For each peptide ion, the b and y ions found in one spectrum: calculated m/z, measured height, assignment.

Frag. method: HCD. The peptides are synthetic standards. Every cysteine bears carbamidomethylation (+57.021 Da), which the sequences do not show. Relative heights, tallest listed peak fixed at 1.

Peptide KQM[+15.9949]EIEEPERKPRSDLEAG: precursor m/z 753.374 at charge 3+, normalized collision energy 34
(147.076,0.113) <y2>
(257.161,0.155) <b2>
(404.196,0.042) <b3>
(533.239,0.042) <b4>
(564.810,0.211) <y10^2>
(643.806,0.028) <b10^2>
(646.323,0.028) <b5>
(677.857,1.000) <y12^2>
(742.379,0.732) <y13^2>
(806.900,0.366) <y14^2>
(844.416,0.155) <y8>
(863.442,0.451) <y15^2>
(904.408,0.070) <b7>
(927.963,0.465) <y16^2>
(972.511,0.099) <y9>
(992.002,0.028) <b16^2>
(1001.481,0.394) <y17^2>
(1056.523,0.056) <b17^2>
(1065.510,0.240) <y18^2>

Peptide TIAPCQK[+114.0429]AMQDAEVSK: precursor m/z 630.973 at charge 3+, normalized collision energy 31
(147.113,0.200) <y1>
(215.139,1.000) <b2>
(234.145,0.440) <y2>
(286.176,0.230) <b3>
(333.213,0.220) <y3>
(462.256,0.090) <y4>
(533.293,0.190) <y5>
(648.320,0.270) <y6>
(671.318,0.050) <b6>
(754.845,0.090) <y12^2>
(776.378,0.290) <y7>
(803.372,0.890) <y13^2>
(838.890,0.430) <y14^2>
(907.419,0.230) <y8>
(978.456,0.290) <y9>
(1220.594,0.100) <y10>

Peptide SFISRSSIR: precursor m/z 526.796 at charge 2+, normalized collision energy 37
(175.119,1.000) <y1>
(235.108,0.812) <b2>
(288.203,0.057) <y2>
(309.688,0.038) <y5^2>
(348.192,0.094) <b3>
(353.204,0.076) <y6^2>
(375.235,0.076) <y3>
(409.746,0.113) <y7^2>
(435.224,0.019) <b4>
(462.267,0.340) <y4>
(483.280,0.057) <y8^2>
(591.325,0.094) <b5>
(678.357,0.038) <b6>
(705.400,0.057) <y6>
(765.389,0.264) <b7>
(818.484,0.038) <y7>
(878.473,0.170) <b8>

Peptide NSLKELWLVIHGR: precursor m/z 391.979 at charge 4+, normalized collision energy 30
(175.119,0.130) <y1>
(185.103,0.220) <y3^2>
(222.134,0.040) <b4^2>
(232.140,0.180) <y2>
(241.645,0.230) <y4^2>
(291.180,0.160) <y5^2>
(315.166,0.060) <b3>
(347.722,0.260) <y6^2>
(369.199,0.660) <y3>
(440.761,0.160) <y7^2>
(443.261,0.110) <b4>
(482.283,1.000) <y4>
(484.289,0.020) <y12^3>
(497.303,0.050) <y8^2>
(561.825,0.030) <y9^2>
(572.304,0.100) <b5>
(581.352,1.000) <y5>
(625.872,0.030) <y10^2>
(685.388,0.050) <b6>
(694.436,0.460) <y6>
(880.515,0.080) <y7>

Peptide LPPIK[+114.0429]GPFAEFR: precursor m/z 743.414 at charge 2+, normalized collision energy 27
(175.119,0.020) <y1>
(211.144,0.130) <b2>
(308.197,0.030) <b3>
(322.187,0.050) <y2>
(421.281,0.020) <b4>
(533.277,0.020) <y8^2>
(589.819,0.010) <y9^2>
(638.346,0.320) <y10^2>
(663.419,0.080) <b5>
(686.872,1.000) <y11^2>
(720.440,0.020) <b6>
(766.388,0.040) <y6>
(823.410,0.190) <y7>
(1065.548,0.100) <y8>
(1164.641,0.010) <b10>
(1178.632,0.030) <y9>
(1275.684,0.450) <y10>

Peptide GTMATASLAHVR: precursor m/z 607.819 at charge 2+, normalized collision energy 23
(175.119,0.250) <y1>
(274.187,0.125) <y2>
(290.117,0.375) <b3>
(361.154,0.375) <b4>
(411.246,0.500) <y3>
(462.202,0.375) <b5>
(463.264,0.500) <y9^2>
(482.283,0.500) <y4>
(528.785,0.750) <y10^2>
(579.308,0.125) <y11^2>
(595.367,0.375) <y5>
(682.399,0.875) <y6>
(753.437,1.000) <y7>
(854.484,1.000) <y8>
(925.521,0.625) <y9>
(1040.519,0.125) <b11>

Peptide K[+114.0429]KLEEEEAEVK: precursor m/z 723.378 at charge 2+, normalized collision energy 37
(147.113,0.830) <y1>
(246.181,0.840) <y2>
(371.240,0.620) <b2>
(375.224,0.170) <y3>
(436.230,0.110) <b6^2>
(446.261,0.440) <y4>
(484.324,0.290) <b3>
(500.751,0.180) <b7^2>
(536.269,0.130) <b8^2>
(575.304,0.210) <y5>
(602.309,0.130) <y10^2>
(613.367,0.190) <b4>
(704.346,0.190) <y6>
(742.409,0.180) <b5>
(833.389,0.260) <y7>
(871.452,0.260) <b6>
(962.431,0.350) <y8>
(1000.495,0.290) <b7>
(1071.532,0.380) <b8>
(1075.515,1.000) <y9>
(1200.574,0.520) <b9>
(1203.610,0.330) <y10>
(1299.643,0.090) <b10>

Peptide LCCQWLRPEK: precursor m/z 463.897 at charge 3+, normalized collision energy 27
(147.113,0.050) <y1>
(274.122,0.110) <b2>
(373.208,0.080) <y3>
(414.740,0.030) <y6^2>
(478.769,0.040) <y7^2>
(529.309,0.090) <y4>
(558.785,0.690) <y8^2>
(622.289,0.010) <b9^2>
(638.800,1.000) <y9^2>
(642.393,0.080) <y5>
(748.291,0.010) <b5>
(828.473,0.100) <y6>
(956.531,0.030) <y7>

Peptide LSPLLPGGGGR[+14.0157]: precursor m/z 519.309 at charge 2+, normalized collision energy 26
(201.123,0.040) <b2>
(257.640,0.020) <y6^2>
(298.176,0.040) <b3>
(314.182,0.050) <y7^2>
(411.260,0.130) <b4>
(417.220,0.020) <y5>
(419.251,0.830) <y9^2>
(462.767,0.050) <y10^2>
(514.273,1.000) <y6>
(524.344,0.140) <b5>
(627.357,0.140) <y7>
(740.441,0.030) <y8>
(837.494,0.090) <y9>

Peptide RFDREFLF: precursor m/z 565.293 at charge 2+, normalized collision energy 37
(166.086,1.000) <y1>
(279.170,0.192) <y2>
(288.156,0.308) <b4^2>
(304.177,0.103) <b2>
(352.677,0.461) <b5^2>
(419.204,0.539) <b3>
(426.212,0.410) <b6^2>
(482.754,0.295) <b7^2>
(575.305,0.051) <b4>
(711.382,0.436) <y5>
(826.409,0.282) <y6>
(973.478,0.423) <y7>

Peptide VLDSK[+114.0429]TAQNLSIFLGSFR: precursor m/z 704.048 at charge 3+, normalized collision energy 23
(175.119,0.020) <y1>
(213.160,0.300) <b2>
(322.187,0.040) <y2>
(328.187,0.100) <b3>
(329.182,0.010) <b5^2>
(363.700,0.090) <y6^2>
(409.219,0.130) <y3>
(415.219,0.040) <b4>
(420.242,0.060) <y7^2>
(463.758,0.030) <y8^2>
(466.241,1.000) <y4>
(479.254,0.050) <b8^2>
(520.300,0.030) <y9^2>
(536.275,0.220) <b9^2>
(577.322,0.030) <y10^2>
(579.325,0.630) <y5>
(592.817,0.430) <b10^2>
(636.333,0.280) <b11^2>
(641.351,0.050) <y11^2>
(657.357,0.070) <b5>
(676.870,0.020) <y12^2>
(692.875,0.150) <b12^2>
(726.393,0.960) <y6>
(727.394,0.390) <y13^2>
(758.404,0.100) <b6>
(766.409,0.200) <b13^2>
(822.951,0.110) <b14^2>
(829.441,0.060) <b7>
(839.477,0.370) <y7>
(848.462,0.040) <y14^2>
(851.462,0.030) <b15^2>
(891.979,0.070) <y15^2>
(926.509,0.700) <y8>
(949.492,0.390) <y16^2>
(957.500,0.070) <b8>
(1006.034,0.060) <y17^2>
(1039.594,0.060) <y9>
(1071.543,0.070) <b9>
(1153.636,0.050) <y10>
(1184.627,0.040) <b10>
(1271.659,0.050) <b11>
(1384.743,0.030) <b12>